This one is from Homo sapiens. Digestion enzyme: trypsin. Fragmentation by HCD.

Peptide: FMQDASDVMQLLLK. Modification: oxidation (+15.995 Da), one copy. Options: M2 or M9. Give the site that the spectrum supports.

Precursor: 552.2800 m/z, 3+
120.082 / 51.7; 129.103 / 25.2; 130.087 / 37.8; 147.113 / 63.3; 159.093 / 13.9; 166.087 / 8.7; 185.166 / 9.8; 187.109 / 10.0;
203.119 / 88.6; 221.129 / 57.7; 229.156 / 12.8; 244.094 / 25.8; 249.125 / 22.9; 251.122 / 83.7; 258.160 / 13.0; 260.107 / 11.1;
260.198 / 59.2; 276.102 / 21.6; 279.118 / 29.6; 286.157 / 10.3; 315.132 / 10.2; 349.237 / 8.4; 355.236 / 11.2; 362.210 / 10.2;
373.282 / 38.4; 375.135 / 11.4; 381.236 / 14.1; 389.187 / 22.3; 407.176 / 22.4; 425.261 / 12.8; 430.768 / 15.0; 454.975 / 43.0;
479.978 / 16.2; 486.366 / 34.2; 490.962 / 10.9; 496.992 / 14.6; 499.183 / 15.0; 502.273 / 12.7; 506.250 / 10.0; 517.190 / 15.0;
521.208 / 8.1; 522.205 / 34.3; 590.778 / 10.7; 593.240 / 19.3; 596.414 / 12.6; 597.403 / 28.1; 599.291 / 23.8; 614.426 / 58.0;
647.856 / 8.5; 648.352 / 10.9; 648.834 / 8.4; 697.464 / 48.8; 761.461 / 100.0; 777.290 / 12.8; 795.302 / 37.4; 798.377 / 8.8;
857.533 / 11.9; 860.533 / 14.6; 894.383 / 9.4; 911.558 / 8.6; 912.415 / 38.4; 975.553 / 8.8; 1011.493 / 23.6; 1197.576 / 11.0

FMQDASDVM[Oxidation]QLLLK, with M9 as the site. Modification at M9 explains b_4 at 522.205, y_6 at 761.461 and b_7 at 795.302; modification at M2 does not.

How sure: secure, 99%
Assignments:
ion	m/z
immonium F	120.082
y_1-H2O	129.103
y_1-NH3	130.087
y_1	147.113
int(QD)	244.094
a_2	251.122
int(MQ)	260.107
y_2	260.198
int(M[Oxidation]Q)	276.102
b_2	279.118
int(QDA)	315.132
y_6-CH4SO 2+	349.237
int(QLL)	355.236
y_3	373.282
int(MQD)	375.135
y_6 2+	381.236
int(M[Oxidation]QL)	389.187
b_3	407.176
y_7 2+	430.768
y_4	486.366
int(M[Oxidation]QLL)	502.273
b_4	522.205
b_5	593.240
y_5-NH3	597.403
y_5	614.426
y_6-CH4SO	697.464
y_6	761.461
b_7-H2O	777.290
b_7	795.302
y_7	860.533
y_8-CH4SO	911.558
y_8	975.553